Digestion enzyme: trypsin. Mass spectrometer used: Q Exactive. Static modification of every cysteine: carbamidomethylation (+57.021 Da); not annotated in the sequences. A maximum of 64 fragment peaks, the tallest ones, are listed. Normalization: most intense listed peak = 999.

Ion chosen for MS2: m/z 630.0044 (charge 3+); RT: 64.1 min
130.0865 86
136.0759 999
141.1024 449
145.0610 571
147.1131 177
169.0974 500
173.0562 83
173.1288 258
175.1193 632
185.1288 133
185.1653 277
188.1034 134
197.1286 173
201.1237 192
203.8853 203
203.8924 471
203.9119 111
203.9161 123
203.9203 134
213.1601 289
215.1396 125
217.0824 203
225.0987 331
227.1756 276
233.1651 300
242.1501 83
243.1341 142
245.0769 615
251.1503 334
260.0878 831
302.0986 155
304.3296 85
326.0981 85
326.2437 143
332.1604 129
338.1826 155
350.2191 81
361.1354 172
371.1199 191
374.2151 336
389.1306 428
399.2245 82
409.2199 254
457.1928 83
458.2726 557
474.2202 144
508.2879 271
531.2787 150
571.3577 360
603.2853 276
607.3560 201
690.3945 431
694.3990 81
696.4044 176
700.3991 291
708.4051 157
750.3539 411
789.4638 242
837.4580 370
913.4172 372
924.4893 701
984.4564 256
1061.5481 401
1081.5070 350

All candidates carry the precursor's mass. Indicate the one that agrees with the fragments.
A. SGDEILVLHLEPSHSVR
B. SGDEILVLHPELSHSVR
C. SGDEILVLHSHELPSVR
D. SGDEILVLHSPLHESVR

Answer: C
b and y ions matched to peaks: 7 for A, 7 for B, 11 for C and 8 for D.

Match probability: 99%
Matched peaks: b3 260.09; y8 924.49; y1 175.12; b2 145.06; y4 458.27; b4 389.13; y9 1061.55; y7 837.46; y5 571.36; y6 700.40; b4-H2O 371.12; a4 361.14; int GDE 302.10; int LHS 338.18; y9++ 531.28; int ILV 326.24; int VLH 350.22